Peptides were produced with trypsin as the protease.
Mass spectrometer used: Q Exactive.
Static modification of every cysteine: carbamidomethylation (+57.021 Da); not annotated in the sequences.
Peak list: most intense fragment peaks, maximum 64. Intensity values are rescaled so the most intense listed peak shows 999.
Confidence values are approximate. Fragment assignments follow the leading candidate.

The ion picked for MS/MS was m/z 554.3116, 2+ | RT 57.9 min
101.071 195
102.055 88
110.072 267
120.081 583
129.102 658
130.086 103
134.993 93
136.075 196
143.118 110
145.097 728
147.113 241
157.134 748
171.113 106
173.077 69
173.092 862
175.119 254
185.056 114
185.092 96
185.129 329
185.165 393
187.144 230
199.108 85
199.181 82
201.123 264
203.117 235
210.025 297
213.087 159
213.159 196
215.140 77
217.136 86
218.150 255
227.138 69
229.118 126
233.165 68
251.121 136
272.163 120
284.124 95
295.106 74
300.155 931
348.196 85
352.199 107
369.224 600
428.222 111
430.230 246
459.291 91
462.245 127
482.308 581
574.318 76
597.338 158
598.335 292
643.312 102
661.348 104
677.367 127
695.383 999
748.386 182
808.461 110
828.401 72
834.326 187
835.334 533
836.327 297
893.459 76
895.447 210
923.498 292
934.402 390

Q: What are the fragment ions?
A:
  110.072 immonium H
  129.102 y1-H2O
  130.086 y1-NH3
  147.113 y1
  157.134 a2
  185.129 b2
  272.163 a3
  300.155 b3
  348.196 y7(2+)
  428.222 y4
  462.245 y9(2+)
  598.335 y6
  677.367 y7-H2O
  695.383 y7
  808.461 y8
  923.498 y9

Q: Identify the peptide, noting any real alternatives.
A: AIDLPGLGHSK, probability 99%

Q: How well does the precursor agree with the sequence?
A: Against the calculated m/z of 554.3115, the error is +0.2 ppm.

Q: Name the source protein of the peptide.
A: Putative protein-lysine deacylase ABHD14B (ABHD14B, Q96IU4), residues 66 to 76.

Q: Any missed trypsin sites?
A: None were missed.